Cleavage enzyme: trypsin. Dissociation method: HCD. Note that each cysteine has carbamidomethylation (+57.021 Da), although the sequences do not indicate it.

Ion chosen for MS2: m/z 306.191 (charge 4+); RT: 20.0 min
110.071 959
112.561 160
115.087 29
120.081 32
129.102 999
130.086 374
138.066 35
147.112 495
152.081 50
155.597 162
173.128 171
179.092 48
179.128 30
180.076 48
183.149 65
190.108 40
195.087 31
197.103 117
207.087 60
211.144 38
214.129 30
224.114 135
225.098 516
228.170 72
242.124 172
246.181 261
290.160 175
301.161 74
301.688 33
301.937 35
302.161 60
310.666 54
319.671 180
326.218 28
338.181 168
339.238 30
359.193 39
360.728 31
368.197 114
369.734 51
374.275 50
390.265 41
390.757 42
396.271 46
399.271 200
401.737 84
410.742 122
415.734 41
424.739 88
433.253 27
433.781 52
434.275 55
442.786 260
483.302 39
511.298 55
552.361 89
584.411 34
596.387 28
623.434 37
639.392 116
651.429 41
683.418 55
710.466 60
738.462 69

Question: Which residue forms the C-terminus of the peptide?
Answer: Lysine (K)

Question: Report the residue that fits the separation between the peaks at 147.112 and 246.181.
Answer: The residue mass of valine (V) is 99.068, which matches the gap of 99.069.

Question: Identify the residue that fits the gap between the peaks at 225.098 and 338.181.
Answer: The distance between the peaks is 113.083, which fits the residue mass of leucine or isoleucine (L/I), 113.084.

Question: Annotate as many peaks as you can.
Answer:
- 147.112: y1 +K
- 246.181: y2 +V
- 374.275: y3 +K
- 584.411: y5 +PL
- 399.271: y7++ +GR
- 442.786: y8++ +S
- 225.098: b2 +HS
- 338.181: b3 +L
- 319.671: b6++ +SGR
- 368.197: b7++ +P
- 424.739: b8++ +L
- 129.102: y1-H2O
- 130.086: y1-NH3
- 228.170: y2-H2O
- 179.128: y3-NH3++
- 390.757: y7-NH3++
- 433.781: y8-H2O++
- 434.275: y8-NH3++
- 207.087: b2-H2O
- 310.666: b6-H2O++
- 359.193: b7-H2O++
- 415.734: b8-H2O++
- 197.103: a2
- 301.688: parent-H2O++++
- 301.937: parent-NH3++++
- 183.149: int(PL-CO)
- 211.144: int(PL)
- 214.129: int(GR)
- 301.161: int(SGR)
- 339.238: int(PLK)
- 110.071: Imm-H

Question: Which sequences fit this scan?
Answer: {"HSLSGRPLKVK": "99%"}

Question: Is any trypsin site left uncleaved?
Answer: Cleavage was missed after K9, for a total of 1.